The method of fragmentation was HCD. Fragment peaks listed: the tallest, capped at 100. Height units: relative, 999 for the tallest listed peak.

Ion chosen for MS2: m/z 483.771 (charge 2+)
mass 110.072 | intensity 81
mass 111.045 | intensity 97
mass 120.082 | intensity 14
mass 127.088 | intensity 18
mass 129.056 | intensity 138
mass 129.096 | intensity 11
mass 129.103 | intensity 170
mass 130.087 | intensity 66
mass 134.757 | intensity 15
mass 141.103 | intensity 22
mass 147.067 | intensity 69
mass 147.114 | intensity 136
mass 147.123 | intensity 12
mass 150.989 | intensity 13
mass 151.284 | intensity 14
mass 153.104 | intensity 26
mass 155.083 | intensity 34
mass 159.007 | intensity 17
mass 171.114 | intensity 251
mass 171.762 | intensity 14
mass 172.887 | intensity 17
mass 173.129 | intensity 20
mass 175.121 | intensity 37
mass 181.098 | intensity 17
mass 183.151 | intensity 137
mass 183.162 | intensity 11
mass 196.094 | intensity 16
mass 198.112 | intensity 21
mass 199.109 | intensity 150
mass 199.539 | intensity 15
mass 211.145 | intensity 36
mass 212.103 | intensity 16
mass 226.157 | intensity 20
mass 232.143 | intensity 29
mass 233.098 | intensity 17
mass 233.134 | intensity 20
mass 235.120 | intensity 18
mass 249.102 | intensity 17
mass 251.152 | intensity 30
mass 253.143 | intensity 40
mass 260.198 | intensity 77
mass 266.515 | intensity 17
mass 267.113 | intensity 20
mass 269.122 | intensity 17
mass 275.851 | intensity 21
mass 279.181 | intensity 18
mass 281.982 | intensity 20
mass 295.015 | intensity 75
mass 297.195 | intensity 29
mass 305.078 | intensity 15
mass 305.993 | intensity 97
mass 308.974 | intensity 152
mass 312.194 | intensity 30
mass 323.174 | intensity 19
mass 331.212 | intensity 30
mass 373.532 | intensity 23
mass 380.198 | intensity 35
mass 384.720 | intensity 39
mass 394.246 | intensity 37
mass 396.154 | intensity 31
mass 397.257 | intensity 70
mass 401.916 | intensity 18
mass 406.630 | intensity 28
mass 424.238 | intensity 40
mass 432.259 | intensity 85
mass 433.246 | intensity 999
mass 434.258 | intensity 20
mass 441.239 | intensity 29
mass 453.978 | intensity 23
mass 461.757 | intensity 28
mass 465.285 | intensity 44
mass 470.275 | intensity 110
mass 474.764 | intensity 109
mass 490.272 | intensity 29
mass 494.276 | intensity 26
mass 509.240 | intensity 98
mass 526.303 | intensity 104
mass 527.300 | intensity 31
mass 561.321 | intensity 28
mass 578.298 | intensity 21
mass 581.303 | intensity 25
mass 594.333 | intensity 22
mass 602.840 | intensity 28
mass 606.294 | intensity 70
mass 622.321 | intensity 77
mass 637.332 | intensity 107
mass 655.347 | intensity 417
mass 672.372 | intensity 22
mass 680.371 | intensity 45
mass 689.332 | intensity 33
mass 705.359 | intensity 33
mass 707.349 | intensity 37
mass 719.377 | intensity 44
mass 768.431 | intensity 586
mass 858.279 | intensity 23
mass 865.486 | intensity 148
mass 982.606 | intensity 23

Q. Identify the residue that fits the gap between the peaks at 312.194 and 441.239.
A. A gap of 129.045 fits glutamate (E), residue mass 129.043.

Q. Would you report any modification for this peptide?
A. No modifications to list.

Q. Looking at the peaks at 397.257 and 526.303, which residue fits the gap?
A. Difference 129.046, in line with glutamate (E) (residue mass 129.043).

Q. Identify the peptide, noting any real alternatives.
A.
* TPLEEHLK - 99%

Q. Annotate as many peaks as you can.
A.
ion	m/z
y1	147.11
y2	260.20
y3	397.26
y4	526.30
y5	655.35
y6	768.43
y6++	384.72
y7	865.49
y7++	433.25
b2	199.11
b3	312.19
b4	441.24
b6	707.35
y1-H2O	129.10
y1-NH3	130.09
y5-H2O	637.33
y7-H2O++	424.24
b2-H2O	181.10
b6-H2O	689.33
a2	171.11
parent-H2O++	474.76
internal PL-CO	183.15
internal PL	211.15
internal EH-H2O	249.10
internal HL	251.15
internal EH	267.11
internal EHL	380.20
internal EEH	396.15
internal LEEH	509.24
internal PLEEH	606.29
internal PLEEHL	719.38
imm. H	110.07

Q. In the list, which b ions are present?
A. b2, b3, b4 and b6.

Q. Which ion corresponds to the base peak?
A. Ion y7++ is the peak at m/z 433.246: the last 7 residues (PLEEHLK), charge 2+.

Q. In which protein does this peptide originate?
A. Rho GTPase-activating protein 17 (ARHGAP17, Q68EM7), residues 252 to 259.

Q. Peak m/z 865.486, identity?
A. The signal at m/z 865.486 is annotated y7: the last 7 residues (PLEEHLK), charge 1+.